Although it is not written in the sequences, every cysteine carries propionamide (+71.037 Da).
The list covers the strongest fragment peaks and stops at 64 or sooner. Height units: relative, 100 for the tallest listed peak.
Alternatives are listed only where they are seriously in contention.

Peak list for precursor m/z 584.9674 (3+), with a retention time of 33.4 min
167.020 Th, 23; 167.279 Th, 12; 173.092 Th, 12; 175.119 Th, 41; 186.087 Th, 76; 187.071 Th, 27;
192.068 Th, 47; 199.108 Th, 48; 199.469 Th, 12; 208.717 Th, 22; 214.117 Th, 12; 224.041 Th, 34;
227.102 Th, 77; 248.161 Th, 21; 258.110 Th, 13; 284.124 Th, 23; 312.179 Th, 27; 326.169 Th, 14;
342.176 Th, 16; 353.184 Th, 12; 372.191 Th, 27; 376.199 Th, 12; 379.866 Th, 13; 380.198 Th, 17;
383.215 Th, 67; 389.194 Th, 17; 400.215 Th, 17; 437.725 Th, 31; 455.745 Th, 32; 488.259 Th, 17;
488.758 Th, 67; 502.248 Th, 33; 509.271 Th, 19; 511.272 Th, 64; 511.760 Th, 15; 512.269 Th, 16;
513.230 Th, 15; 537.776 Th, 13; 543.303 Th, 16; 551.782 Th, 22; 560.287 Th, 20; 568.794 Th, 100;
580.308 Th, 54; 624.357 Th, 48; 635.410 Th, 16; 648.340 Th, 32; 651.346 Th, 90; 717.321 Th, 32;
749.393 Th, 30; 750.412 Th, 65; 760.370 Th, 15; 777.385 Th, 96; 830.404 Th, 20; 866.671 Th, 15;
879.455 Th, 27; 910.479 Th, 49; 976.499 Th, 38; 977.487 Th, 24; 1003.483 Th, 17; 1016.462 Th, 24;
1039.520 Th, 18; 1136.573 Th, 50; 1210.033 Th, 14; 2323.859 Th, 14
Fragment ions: 248.161 y2, 509.271 y4, 580.308 y5, 651.346 y6, 750.412 y7, 879.455 y8, 976.499 y9, 488.758 y9²⁺, 648.340 b5, 777.385 b6, 389.194 b6²⁺, 437.725 b7²⁺, 1003.483 b8, 502.248 b8²⁺, 551.782 b9²⁺, 760.370 b6-NH3, 380.198 b6-H2O²⁺, 749.393 a6, 326.169 internal-PEV
Candidates:
#1 RKFSEEPEVAANFTK, 99%
Molecular formula: C78H121N21O25; Share of listed intensity explained: 35%; Bonds covered: 8 of 14; Neutral mass: 1751.880 Da; Order not fixed by the main ion series: R1-E5, N12-F13, T14-K15
Likely also present: NAGEIGEMKDGVPEGTQLQAHR, 4+, precursor 585.04. Ions: 175.119 y1, 186.087 b2, 312.179 y2, 383.215 y3, 511.272 y4, 624.357 y5, 910.479 y8, 1039.520 y9, 1136.573 y10

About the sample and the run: Organism: Mus musculus. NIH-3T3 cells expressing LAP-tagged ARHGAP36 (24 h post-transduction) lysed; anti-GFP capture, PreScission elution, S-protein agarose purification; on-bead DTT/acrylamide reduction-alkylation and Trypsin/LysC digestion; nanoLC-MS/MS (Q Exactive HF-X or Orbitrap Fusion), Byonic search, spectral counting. Experimental condition: strain: NIH-3T3; material: fibroblast cells; treatment: retroviral transduction of ARHGAP36-LAP; time: 24 hours after transduction; medium: DMEM with 10% calf serum; extract: LAP tandem affinity purification (anti-GFP and S-protein beads), on-bead digest. The digest was prepared with trypsin.